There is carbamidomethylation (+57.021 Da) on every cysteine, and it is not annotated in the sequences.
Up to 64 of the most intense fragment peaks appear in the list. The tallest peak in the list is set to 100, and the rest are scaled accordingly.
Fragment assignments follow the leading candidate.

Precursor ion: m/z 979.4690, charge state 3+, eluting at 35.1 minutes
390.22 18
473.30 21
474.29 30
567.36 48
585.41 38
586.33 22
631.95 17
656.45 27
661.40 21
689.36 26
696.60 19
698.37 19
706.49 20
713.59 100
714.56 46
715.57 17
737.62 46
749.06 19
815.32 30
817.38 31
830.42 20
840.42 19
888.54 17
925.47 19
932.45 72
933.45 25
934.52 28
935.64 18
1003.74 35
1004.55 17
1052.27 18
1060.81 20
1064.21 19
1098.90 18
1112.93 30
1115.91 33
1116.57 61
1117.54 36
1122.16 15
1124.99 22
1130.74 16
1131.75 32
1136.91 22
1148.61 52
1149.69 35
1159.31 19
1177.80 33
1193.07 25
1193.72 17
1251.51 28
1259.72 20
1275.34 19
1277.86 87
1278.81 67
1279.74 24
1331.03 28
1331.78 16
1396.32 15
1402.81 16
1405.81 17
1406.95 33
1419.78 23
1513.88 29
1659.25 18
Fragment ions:
m/z 713.59: y6
m/z 1277.86: y10
m/z 932.45: b7
m/z 1278.81: y10 iso1
m/z 1116.57: b9
m/z 1148.61: y9
m/z 714.56: y6 iso1
m/z 585.41: y5
m/z 1117.54: b9 iso1
m/z 1149.69: y9 iso1
m/z 817.38: b6
m/z 1112.93: b18++
m/z 1331.03: y22++ or b22++
m/z 689.36: b5
m/z 933.45: b7 iso1
m/z 1193.07: y20++
m/z 1124.99: y19++
m/z 661.40: a5
m/z 1259.72: y10-H2O
m/z 1060.81: y18++
m/z 830.42: b14++
m/z 696.60: y6-NH3
m/z 1405.81: y11
Candidate peptides:
* YICDHQDALSSKLKECCDKPVLEK	99%
Mods: only the fixed ones | Formula: C124H202N34O42S3 | Share of listed intensity explained: 49% | Cleavages seen: 10 of 23 | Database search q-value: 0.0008 | Measured neutral mass: 2935.385 Da

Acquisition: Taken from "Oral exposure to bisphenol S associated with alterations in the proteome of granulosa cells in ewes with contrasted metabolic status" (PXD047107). Organism: Ovis aries. The study examines how chronic oral bisphenol S exposure (0 or 50 µg/kg/day) affects the granulosa cell proteome of ewes on restricted or well-fed diets, in a 2x2 design with 4 pooled biological replicates per group. Experimental condition: strain: Ile-de-France; material: granulosa cells from preovulatory follicles; fraction: gel band 2. The digestion used trypsin. Recorded on LTQ Orbitrap Velos. Fragment m/z values are accurate only to about 0.5.